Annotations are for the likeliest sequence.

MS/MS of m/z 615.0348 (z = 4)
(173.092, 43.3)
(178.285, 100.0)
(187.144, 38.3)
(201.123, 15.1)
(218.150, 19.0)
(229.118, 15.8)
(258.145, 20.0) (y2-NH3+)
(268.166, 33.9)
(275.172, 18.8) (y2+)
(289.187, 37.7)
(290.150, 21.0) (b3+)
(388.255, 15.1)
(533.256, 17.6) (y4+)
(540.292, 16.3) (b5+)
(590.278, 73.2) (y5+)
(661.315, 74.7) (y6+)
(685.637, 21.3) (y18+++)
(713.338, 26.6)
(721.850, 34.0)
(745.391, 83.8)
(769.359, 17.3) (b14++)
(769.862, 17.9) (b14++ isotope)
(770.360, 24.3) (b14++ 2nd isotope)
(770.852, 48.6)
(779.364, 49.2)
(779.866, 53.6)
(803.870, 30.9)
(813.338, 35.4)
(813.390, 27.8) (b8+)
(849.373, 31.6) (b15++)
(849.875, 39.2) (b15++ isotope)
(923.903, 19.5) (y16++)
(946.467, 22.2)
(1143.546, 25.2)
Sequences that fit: {"AAFLHASDIM(+15.99)PHTEC(+57.02)VAGEEQK": 0.99}
Formula: C104H161N29O36S2
Calculated monoisotopic mass: 2456.1100 Da
Error: +0.0 ppm
Share of listed intensity explained: 38%
Bonds covered: 11 of 21
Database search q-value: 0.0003
From protein: Ribonuclease G (rng, P0A9J2)
Species: Escherichia coli

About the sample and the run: The sample comes from Escherichia coli. Sample details: run type: fraction series; strain: K12; material: affinity pull-down eluate from cell lysate; genotype: SPA-tagged nusG; treatment: anti-FLAG pull-down, bait NusG; extract: sulfo-SDA crosslinked tryptic peptides, peptide size exclusion fraction; fraction: SEC fraction 08. enzyme=trypsin. Spectra from Orbitrap Fusion Lumos.